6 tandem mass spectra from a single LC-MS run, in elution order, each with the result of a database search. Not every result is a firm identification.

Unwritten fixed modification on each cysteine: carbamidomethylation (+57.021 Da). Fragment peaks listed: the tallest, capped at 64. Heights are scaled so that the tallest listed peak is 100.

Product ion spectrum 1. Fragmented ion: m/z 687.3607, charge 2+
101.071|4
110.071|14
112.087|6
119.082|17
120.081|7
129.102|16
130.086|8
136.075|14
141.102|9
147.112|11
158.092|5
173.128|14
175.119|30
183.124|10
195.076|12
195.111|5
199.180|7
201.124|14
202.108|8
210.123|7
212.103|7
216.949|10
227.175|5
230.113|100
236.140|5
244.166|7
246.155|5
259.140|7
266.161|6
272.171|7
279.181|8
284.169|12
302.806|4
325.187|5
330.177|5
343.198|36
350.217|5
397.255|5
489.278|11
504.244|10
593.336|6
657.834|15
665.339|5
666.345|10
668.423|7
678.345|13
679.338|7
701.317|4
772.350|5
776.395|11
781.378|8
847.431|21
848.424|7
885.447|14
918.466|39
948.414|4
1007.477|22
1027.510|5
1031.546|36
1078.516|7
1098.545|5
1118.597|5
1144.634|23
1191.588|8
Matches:
1. [+26.0157]-RLAPEYEAAATR (confidence 85%)
2. something unlisted (confidence 15%)
Calculated monoisotopic mass: 1372.7099 Da | Mass error: -2.2 ppm | Intensity explained: 26% | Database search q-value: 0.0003 | Protein match: Protein disulfide-isomerase A3 (Pdia3, P27773) | Measured neutral mass: 1372.707 Da
Peak labels:
m/z 112.087: imm. R-NH3
m/z 136.075: imm. Y
m/z 158.092: y(1)-NH3
m/z 175.119: y(1)
m/z 183.124: b(1)
m/z 259.140: y(2)-NH3
m/z 279.181: b(2)-NH3
m/z 330.177: y(3)-NH3
m/z 350.217: b(3)-NH3
m/z 489.278: y(5)
m/z 504.244: y(9) 2+
m/z 593.336: b(5)
m/z 678.345: prec-H2O 2+
m/z 781.378: y(7)
m/z 885.447: b(7)
m/z 1007.477: y(9)
m/z 1027.510: b(9)
m/z 1078.516: y(10)
m/z 1098.545: b(10)
m/z 1191.588: y(11)

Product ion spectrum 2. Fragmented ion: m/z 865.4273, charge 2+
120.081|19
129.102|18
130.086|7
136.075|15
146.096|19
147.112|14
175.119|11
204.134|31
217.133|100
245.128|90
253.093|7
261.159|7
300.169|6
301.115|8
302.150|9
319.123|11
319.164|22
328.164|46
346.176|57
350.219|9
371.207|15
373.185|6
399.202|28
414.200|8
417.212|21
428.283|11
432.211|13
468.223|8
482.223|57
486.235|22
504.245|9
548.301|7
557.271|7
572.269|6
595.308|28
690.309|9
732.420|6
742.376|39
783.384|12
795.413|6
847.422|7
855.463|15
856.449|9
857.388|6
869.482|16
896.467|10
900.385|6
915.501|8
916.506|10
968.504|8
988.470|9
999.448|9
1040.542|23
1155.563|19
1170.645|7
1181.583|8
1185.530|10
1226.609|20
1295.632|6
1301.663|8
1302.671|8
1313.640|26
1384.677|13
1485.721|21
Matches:
1. [+26.0157]-FATASADGQIFIYDGK (confidence 80%)
2. something unlisted (confidence 20%)
Measured neutral mass: 1728.840 Da
Peak labels:
m/z 120.081: imm. F
m/z 129.102: y(1)-H2O
m/z 130.086: y(1)-NH3
m/z 136.075: imm. Y
m/z 146.096: a(1)
m/z 147.112: y(1)
m/z 204.134: y(2)
m/z 217.133: a(2)
m/z 245.128: b(2)
m/z 261.159: int. IF
m/z 301.115: int. DGQ
m/z 319.164: y(3)
m/z 328.164: b(3)-H2O
m/z 346.176: b(3)
m/z 399.202: b(4)-H2O
m/z 414.200: int. DGQI
m/z 417.212: b(4)
m/z 482.223: y(4)
m/z 486.235: b(5)-H2O
m/z 504.245: b(5)
m/z 557.271: b(6)-H2O
m/z 595.308: y(5)
m/z 690.309: b(7)
m/z 742.376: y(6)
m/z 855.463: y(7)
m/z 857.388: b(9)-H2O
m/z 988.470: b(10)
m/z 1040.542: y(9)
m/z 1155.563: y(10)
m/z 1226.609: y(11)
m/z 1295.632: y(12)-H2O
m/z 1313.640: y(12)
m/z 1384.677: y(13)
m/z 1485.721: y(14)

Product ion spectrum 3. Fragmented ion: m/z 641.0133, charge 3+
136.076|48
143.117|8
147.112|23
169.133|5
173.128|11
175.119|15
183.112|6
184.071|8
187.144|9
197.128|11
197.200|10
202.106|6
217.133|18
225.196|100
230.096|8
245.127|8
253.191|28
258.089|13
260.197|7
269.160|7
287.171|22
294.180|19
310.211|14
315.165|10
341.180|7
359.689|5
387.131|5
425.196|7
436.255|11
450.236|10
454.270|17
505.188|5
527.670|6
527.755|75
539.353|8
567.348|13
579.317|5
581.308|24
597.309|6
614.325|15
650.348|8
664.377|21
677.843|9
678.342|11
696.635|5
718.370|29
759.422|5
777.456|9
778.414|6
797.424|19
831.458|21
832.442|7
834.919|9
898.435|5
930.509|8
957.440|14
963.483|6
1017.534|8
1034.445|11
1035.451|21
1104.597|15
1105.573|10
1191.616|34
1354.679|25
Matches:
1. [+26.0157]-ILGSGIYSSSVLHGMVFK (confidence 90%)
Calculated monoisotopic mass: 1920.0179 Da | Mass error: +0.1 ppm | Intensity explained: 50% | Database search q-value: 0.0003 | Protein match: T-complex protein 1 subunit theta (Cct8, P42932) | Measured neutral mass: 1920.018 Da
Peak labels:
m/z 136.076: imm. Y
m/z 147.112: y(1)
m/z 197.128: y(3) 2+
m/z 225.196: a(2)
m/z 253.191: b(2)
m/z 294.180: y(2)
m/z 310.211: b(3)
m/z 315.165: int. LGSG
m/z 359.689: y(6) 2+
m/z 425.196: int. HGMV
m/z 436.255: b(5)-H2O
m/z 454.270: b(5)
m/z 539.353: a(6)
m/z 567.348: b(6)
m/z 581.308: y(5)
m/z 677.843: y(12) 2+
m/z 678.342: y(12) 2+ M+1
m/z 718.370: y(6)
m/z 831.458: y(7)
m/z 834.919: y(16) 2+
m/z 1191.616: y(11)
m/z 1354.679: y(12)

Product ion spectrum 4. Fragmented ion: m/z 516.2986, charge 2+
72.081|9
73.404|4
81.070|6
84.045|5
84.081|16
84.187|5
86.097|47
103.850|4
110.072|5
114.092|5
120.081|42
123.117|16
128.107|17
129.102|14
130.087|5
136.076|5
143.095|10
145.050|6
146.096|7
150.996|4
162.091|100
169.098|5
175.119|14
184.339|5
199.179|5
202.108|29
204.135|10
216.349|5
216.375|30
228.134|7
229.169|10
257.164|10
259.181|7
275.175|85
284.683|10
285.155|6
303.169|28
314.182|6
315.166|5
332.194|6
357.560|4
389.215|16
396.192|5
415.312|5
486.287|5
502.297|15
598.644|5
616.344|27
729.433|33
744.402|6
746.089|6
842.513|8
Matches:
1. [+26.0157]-YLDVVLQR (confidence 85%)
2. something unlisted (confidence 15%)
Calculated monoisotopic mass: 1030.5811 Da | Mass error: +1.5 ppm | Intensity explained: 49% | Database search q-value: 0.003 | Measured neutral mass: 1030.583 Da
Peak labels:
m/z 72.081: imm. V
m/z 84.045: imm. Q-NH3
m/z 86.097: imm. L/I
m/z 136.076: imm. Y
m/z 162.091: a(1)
m/z 175.119: y(1)
m/z 275.175: a(2)
m/z 285.155: b(2)-H2O
m/z 303.169: b(2)
m/z 616.344: b(5)
m/z 729.433: b(6)
m/z 842.513: y(7)

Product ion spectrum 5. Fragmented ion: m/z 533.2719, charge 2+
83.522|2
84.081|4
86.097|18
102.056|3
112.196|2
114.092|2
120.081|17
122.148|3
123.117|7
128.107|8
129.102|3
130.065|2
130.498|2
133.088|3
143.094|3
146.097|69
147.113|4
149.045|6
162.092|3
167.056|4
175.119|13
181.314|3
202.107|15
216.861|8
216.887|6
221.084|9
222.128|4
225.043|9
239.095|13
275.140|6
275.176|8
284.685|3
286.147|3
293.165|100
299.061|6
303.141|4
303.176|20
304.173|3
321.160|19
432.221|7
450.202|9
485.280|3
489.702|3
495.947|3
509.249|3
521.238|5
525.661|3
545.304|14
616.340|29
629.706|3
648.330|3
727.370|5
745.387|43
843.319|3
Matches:
1. [+26.0157]-FFEALEQR (confidence 80%)
2. something unlisted (confidence 20%)
Measured neutral mass: 1064.529 Da
Peak labels:
m/z 86.097: imm. L/I
m/z 102.056: imm. E
m/z 120.081: imm. F
m/z 146.097: a(1)
m/z 175.119: y(1)
m/z 286.147: y(2)-NH3
m/z 293.165: a(2)
m/z 303.176: y(2)
m/z 321.160: b(2)
m/z 432.221: y(3)
m/z 450.202: b(3)
m/z 521.238: b(4)
m/z 545.304: y(4)
m/z 616.340: y(5)
m/z 727.370: y(6)-H2O
m/z 745.387: y(6)

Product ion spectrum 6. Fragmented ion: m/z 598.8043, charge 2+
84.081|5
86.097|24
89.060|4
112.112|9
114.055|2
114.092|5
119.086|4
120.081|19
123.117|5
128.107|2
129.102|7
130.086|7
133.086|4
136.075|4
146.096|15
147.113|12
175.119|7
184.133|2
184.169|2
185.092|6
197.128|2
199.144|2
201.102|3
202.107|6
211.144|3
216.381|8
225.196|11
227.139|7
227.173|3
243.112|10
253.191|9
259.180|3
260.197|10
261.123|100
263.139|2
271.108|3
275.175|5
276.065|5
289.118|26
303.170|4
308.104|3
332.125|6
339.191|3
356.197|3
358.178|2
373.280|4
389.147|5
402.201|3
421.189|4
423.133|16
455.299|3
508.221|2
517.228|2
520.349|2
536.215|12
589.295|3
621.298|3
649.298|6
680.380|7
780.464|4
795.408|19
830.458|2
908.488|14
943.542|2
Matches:
1. [+26.0157]-DFIDCFLIK (confidence 80%)
2. something unlisted (confidence 20%)
Measured neutral mass: 1195.594 Da
Peak labels:
m/z 84.081: imm. K-NH3
m/z 86.097: imm. L/I
m/z 114.055: a(1)
m/z 120.081: imm. F
m/z 129.102: y(1)-H2O
m/z 130.086: y(1)-NH3
m/z 147.113: y(1)
m/z 227.173: int. LI
m/z 260.197: y(2)
m/z 261.123: a(2)
m/z 271.108: b(2)-H2O
m/z 276.065: int. DC
m/z 289.118: b(2)
m/z 308.104: int. CF
m/z 373.280: y(3)
m/z 389.147: int. IDC
m/z 402.201: b(3)
m/z 421.189: int. CFL
m/z 423.133: int. DCF
m/z 517.228: b(4)
m/z 520.349: y(4)
m/z 536.215: int. FIDC
m/z 680.380: y(5)
m/z 795.408: y(6)
m/z 908.488: y(7)

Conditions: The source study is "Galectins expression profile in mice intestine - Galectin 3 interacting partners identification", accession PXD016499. Organism: Mus musculus. The study asks whether glycolipid- and galectin-driven (GL-Lect) endocytosis operates in mouse intestinal enterocytes. Galectins in jejunum enterocyte lysates were enriched with lactose beads and identified by MS. His-tagged galectin-3 bound to jejunum (versus PBS alone) was pulled down with Ni-NTA to identify its binding partners. Experimental condition: strain: C57BL/6; material: jejunum enterocytes. The peptides come from proteins digested with trypsin. Tandem mass spectra were obtained by HCD.